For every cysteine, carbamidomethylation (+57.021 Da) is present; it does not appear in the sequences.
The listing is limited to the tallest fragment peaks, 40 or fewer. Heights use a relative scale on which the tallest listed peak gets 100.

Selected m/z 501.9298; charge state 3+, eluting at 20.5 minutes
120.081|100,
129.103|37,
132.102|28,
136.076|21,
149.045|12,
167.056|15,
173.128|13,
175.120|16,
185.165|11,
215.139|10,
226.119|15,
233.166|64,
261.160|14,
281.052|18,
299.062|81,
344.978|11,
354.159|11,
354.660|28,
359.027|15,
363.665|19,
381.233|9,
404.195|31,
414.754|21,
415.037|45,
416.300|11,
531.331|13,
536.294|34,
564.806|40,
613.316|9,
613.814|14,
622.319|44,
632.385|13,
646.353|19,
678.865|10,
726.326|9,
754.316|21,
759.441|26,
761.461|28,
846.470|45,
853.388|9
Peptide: FLDGPQSLDDKLR, 99%
Monoisotopic mass: 1502.7729 Da
Error: -3.5 ppm
Cleavages seen: 10 of 12
From protein: Protein SPATA31F1 (SPATA31F1, Q6ZU69)
Residues: 1288-1300
Taxon: Homo sapiens
Observed mass: 1502.768 Da
Specificity: one end was not made by the enzyme
Annotation: 120.081 = imm F | 175.120 = y1 | 226.119 = int. PQ | 233.166 = a2 | 261.160 = b2 | 416.300 = y3 | 531.331 = y4 | 536.294 = y9++ | 564.806 = y10++ | 613.316 = y11-H2O++ | 613.814 = y11-NH3++ | 622.319 = y11++ | 646.353 = y5 | 678.865 = y12++ | 759.441 = y6 | 846.470 = y7

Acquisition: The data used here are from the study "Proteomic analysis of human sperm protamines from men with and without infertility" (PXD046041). The sample material stems from Homo sapiens. Sample details: material: sperm; extract: acid-extracted protamines, gel bands of protamine 1 and 2. The proteins underwent trypsin digestion. Note that the instrument was Orbitrap Fusion Lumos.